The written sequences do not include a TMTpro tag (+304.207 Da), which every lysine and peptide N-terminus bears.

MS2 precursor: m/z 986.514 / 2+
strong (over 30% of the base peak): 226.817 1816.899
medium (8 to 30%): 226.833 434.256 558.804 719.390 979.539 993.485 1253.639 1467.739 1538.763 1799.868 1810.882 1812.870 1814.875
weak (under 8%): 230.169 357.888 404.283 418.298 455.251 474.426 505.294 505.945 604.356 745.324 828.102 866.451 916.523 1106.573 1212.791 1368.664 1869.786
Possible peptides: {"EAVDFLHYYAGQVR": "very high, 99%"}
Chemical formula: C85[13C]7H135N21[15N]2O25
Share of listed intensity explained: 32%
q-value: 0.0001
Measured neutral mass: 1971.013 Da
Order taken from the database: Y8-R14
Fragment matches: 993.485 -> y8 | 1106.573 -> y9 | 1253.639 -> y10 | 1368.664 -> y11 | 1467.739 -> y12 | 1538.763 -> y13 | 434.256 -> b1 | 505.294 -> b2 | 604.356 -> b3 | 719.390 -> b4 | 866.451 -> b5 | 979.539 -> b6 | 558.804 -> b7^2

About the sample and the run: enzyme=trypsin. For these measurements the instrument was Orbitrap Fusion Lumos.